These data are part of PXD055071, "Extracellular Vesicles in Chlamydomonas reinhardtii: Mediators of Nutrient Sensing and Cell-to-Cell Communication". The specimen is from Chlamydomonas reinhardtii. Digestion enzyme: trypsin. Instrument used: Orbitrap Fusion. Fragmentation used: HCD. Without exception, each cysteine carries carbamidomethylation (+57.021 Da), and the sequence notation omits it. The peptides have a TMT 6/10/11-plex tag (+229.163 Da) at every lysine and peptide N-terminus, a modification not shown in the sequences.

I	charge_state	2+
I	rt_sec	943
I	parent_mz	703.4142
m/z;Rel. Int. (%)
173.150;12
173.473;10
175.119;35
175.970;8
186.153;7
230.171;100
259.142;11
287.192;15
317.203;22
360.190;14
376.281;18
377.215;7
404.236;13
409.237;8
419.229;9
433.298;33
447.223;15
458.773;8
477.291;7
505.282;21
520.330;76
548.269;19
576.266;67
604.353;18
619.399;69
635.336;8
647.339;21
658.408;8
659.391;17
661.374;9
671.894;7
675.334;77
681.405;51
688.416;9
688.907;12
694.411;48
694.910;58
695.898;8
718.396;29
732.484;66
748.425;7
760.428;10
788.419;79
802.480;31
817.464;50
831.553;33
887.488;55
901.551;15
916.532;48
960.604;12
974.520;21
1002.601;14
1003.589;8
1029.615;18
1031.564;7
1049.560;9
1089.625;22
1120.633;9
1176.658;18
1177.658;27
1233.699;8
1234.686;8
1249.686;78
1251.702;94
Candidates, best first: {"SSTVGGVVITTR": "very high"}
Molecular formula: C57[13C]4H109N16[15N]O20; Monoisotopic mass: 1404.8139 Da; Mass error: -0.1 ppm; Matched intensity: 34%; Backbone bonds with an ion: 10 of 11; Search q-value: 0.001; From protein: Uncharacterized protein (CHLRE_03g204500v5, A0A2K3DZ68); Residues: 801-812; Taxon: Chlamydomonas reinhardtii; Measured neutral mass: 1404.814 Da
Identified fragments: whole tag at 230.171, precursor-H2O^2 iso1 at 694.910, b7 at 817.464, b8 at 916.532, precursor-H2O^2 at 694.411, y1 at 175.119, y8 at 802.480, b6 at 718.396, b1 at 317.203, y11 at 1089.625, b3 at 505.282, b9 at 1029.615, b4 at 604.353, y9 at 901.551, y3-NH3 at 360.190, y10 at 1002.601, b2 at 404.236, y2-NH3 at 259.142, b5 at 661.374, a3 at 477.291, y3 at 377.215